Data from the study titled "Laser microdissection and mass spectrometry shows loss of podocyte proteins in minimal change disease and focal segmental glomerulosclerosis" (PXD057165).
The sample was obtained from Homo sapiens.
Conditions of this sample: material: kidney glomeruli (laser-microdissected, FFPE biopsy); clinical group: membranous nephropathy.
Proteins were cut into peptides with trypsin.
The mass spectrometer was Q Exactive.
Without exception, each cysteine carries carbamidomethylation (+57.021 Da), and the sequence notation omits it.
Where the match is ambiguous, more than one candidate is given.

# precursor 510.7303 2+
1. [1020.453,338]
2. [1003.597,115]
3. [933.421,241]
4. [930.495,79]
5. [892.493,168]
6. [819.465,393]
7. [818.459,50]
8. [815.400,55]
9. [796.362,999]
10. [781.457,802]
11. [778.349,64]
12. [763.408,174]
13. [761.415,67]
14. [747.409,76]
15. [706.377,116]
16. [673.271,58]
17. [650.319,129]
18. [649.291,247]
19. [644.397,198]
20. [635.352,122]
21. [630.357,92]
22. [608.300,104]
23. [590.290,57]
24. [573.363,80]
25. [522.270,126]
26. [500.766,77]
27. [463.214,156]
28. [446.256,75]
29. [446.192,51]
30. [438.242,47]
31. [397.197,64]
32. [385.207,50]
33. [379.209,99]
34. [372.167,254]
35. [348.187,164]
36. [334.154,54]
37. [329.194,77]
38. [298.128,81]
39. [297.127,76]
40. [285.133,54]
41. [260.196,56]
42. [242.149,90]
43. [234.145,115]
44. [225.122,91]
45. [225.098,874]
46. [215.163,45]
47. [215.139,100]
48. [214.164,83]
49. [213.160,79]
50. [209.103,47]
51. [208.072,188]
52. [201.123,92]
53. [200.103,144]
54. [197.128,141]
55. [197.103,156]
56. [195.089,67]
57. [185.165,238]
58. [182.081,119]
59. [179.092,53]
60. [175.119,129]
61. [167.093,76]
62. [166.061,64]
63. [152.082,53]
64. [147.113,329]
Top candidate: SHFWDNSK
Estimated confidence: 99%
Molecular formula: C46H61N13O14; Precursor mass error: -0.0 ppm; Intensity explained: 41%; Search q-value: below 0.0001; Protein match: Exostosin-1 (EXT1, Q16394); Protein positions: 596-603; Species: Homo sapiens; Measured neutral mass: 1019.446 Da; Residues whose order the peaks leave open: none
Marked peaks: 147.113 is y1 | 197.103 is a2 | 225.098 is b2 | 234.145 is y2 | 348.187 is y3 | 372.167 is b3 | 446.192 is y4-NH3 | 463.214 is y4 | 649.291 is y5 | 673.271 is b5 | 778.349 is y6-H2O | 796.362 is y6 | 933.421 is y7 | 1020.453 is prec